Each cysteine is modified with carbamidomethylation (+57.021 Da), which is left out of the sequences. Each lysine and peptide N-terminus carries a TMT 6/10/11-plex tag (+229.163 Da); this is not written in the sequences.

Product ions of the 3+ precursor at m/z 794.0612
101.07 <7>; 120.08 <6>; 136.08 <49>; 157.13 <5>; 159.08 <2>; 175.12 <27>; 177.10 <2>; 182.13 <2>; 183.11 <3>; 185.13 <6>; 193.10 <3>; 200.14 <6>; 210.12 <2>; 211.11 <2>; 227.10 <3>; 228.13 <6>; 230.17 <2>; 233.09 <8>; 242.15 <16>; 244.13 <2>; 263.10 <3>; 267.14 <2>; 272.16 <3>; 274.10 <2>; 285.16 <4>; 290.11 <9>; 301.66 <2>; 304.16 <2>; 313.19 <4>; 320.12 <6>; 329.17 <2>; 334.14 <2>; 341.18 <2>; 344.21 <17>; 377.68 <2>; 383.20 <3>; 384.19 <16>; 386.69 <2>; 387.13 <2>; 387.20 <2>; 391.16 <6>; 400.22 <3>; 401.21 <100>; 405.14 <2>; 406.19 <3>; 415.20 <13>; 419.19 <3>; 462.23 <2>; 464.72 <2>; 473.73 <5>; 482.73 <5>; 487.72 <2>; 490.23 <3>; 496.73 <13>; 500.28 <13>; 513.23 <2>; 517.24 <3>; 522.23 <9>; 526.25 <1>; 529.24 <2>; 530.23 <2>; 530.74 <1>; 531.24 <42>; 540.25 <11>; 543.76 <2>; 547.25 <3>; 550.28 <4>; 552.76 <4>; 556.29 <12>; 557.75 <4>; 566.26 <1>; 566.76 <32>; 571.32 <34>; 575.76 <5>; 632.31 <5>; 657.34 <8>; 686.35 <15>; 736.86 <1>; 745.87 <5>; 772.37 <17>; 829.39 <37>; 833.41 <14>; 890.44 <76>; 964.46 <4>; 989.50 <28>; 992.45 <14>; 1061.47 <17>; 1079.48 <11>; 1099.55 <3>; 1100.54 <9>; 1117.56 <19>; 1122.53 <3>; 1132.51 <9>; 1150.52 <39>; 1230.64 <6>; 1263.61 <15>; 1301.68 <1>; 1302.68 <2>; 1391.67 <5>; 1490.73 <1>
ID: NPDTDGYSAIQVGFDAVPER
Estimated confidence: firm
Error: +3.0 ppm | Explained intensity: 76% | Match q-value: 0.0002 | Order not shown by the fragments: P2-D3
What each peak is:
y(1) +R	175.12
y(2) +E	304.16
y(3) +P	401.21
y(4) +V	500.28
y(5) +A	571.32
y(6) +D	686.35
y(7) +F	833.41
y(8) +G	890.44
y(9) +V	989.50
y(10) +Q	1117.56
y(11) +I	1230.64
y(12) +A	1301.68
b(1) +N	344.21
b(3) +PD	556.29
b(4) +T	657.34
b(5) +D	772.37
b(6) +G	829.39
b(7) +Y	992.45
b(8) +S	1079.48
b(9) +A	1150.52
b(10) +I	1263.61
b(11) +Q	1391.67
b(12) +V	1490.73
y(3)-H2O	383.20
y(3)-NH3	384.19
y(10)-H2O	1099.55
y(10)-NH3	1100.54
y(10)-H2O^2	550.28
b(8)-H2O	1061.47
b(9)-H2O	1132.51
a(7)	964.46
a(9)	1122.53
int. AI-CO	157.13
int. SA	159.08
int. AI	185.13
int. QV-CO	200.14
int. PE	227.10
int. QV	228.13
int. IQ	242.15
int. FD	263.10
int. SAI	272.16
int. TDG	274.10
int. QVG	285.16
int. AIQ	313.19
int. GFD	320.12
int. FDA	334.14
int. GFDA	391.16
int. SAIQ	400.22
int. VGFD	419.19
imm. Q	101.07
imm. F	120.08
imm. Y	136.08
whole tag	230.17
y(12) M+1	1302.68

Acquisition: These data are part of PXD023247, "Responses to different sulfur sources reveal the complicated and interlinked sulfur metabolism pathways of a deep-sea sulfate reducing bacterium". The biological source of the sample is Oceanidesulfovibrio marinus. Conditions of this sample: run type: fraction series; strain: CS1; material: cells. Digestion: trypsin. Instrument and fragmentation method: Q Exactive Plus, HCD.